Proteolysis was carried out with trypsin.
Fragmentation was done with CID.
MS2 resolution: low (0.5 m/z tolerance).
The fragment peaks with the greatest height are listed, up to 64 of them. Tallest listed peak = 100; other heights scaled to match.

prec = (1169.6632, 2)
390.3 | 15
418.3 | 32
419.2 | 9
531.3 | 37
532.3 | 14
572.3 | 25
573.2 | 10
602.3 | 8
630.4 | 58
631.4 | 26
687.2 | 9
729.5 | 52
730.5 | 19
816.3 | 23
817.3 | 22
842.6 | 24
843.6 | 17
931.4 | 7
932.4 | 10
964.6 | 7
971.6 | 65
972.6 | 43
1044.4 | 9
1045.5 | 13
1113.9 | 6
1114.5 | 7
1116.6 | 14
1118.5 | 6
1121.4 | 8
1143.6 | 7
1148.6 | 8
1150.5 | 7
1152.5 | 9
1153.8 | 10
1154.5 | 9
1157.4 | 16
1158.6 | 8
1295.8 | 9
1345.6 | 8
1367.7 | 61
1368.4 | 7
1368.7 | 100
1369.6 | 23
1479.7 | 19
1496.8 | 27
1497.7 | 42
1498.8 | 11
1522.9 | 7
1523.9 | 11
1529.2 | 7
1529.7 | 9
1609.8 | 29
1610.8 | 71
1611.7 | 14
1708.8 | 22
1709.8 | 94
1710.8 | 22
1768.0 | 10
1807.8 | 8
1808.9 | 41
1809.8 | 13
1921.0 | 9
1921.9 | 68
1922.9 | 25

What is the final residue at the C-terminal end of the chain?
The residue is arginine (R).

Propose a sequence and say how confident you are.
(+304.21)-ILVVIEPLLIDEDYYAR
Posterior probability: 0.99

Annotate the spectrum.
* 390.3 = a1
* 418.3 = b1
* 419.2 = b1+i
* 531.3 = b2
* 532.3 = b2+i
* 572.3 = y4
* 573.2 = y4+i
* 602.3 = a3
* 630.4 = b3
* 631.4 = b3+i
* 687.2 = y5
* 729.5 = b4
* 730.5 = b4+i
* 816.3 = y6
* 842.6 = b5
* 931.4 = y7
* 971.6 = b6
* 972.6 = b6+i
* 1044.4 = y8
* 1153.8 = a8
* 1157.4 = y9
* 1158.6 = y9+i
* 1367.7 = y11
* 1479.7 = y12-17
* 1496.8 = y12
* 1522.9 = b11
* 1609.8 = y13
* 1708.8 = y14
* 1807.8 = y15
* 1921.0 = y16

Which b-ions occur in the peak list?
b1, b2, b3, b4, b5, b6 and b11.

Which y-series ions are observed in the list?
y4, y5, y6, y7, y8, y9, y11, y12, y13, y14, y15 and y16.